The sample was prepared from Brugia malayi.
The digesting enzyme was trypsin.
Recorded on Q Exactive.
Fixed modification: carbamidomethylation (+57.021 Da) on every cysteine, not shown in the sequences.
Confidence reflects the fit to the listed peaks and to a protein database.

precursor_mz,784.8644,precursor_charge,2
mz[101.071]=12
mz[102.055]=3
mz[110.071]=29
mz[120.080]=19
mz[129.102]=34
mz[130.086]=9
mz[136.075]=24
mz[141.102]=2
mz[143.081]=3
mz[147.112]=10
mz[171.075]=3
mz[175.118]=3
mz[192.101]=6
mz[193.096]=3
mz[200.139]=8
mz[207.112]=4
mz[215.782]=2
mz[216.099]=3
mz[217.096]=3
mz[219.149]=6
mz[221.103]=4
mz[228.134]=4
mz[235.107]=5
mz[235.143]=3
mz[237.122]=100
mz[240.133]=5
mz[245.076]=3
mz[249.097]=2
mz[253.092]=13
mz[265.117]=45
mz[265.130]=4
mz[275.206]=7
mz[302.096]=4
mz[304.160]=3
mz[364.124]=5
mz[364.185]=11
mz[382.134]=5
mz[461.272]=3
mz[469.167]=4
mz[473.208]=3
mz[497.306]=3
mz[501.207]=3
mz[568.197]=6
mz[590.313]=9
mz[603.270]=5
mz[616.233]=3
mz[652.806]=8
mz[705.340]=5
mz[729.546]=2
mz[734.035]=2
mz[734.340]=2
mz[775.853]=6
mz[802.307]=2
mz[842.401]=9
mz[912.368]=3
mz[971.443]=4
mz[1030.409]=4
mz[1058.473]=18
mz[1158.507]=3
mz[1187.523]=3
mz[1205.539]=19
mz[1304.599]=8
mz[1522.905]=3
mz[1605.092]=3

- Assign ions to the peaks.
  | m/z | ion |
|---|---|
| 147.11 | y1 |
| 275.21 | y2 |
| 461.27 | y4 |
| 590.31 | y5 |
| 705.34 | y6 |
| 842.40 | y7 |
| 971.44 | y8 |
| 1058.47 | y9 |
| 1205.54 | y10 |
| 603.27 | y10 2+ |
| 1304.60 | y11 |
| 652.81 | y11 2+ |
| 734.34 | y12 2+ |
| 265.12 | b2 |
| 364.19 | b3 |
| 129.10 | y1-H2O |
| 130.09 | y1-NH3 |
| 1187.52 | y10-H2O |
| 237.12 | a2 |
| 775.85 | precursor-H2O 2+ |
| 207.11 | int. FS-CO |
| 217.10 | int. FS-H2O |
| 235.11 | int. FS |
| 245.08 | int. DE |
| 253.09 | int. HD |
| 302.10 | int. DEG |
| 364.12 | int. EHD-H2O |
| 382.13 | int. EHD |
| 469.17 | int. SEHD |
| 501.21 | int. FSEH |
| 102.06 | immonium E |
| 110.07 | immonium H |
| 120.08 | immonium F |
| 136.08 | immonium Y |

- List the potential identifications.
  1. TYVFSEHDEGEKK: 99%

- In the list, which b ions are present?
  b2 and b3.

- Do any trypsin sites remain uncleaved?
  1 missed, following K12.

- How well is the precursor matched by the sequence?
  Calculated m/z 784.8650 implies an error of -0.8 ppm.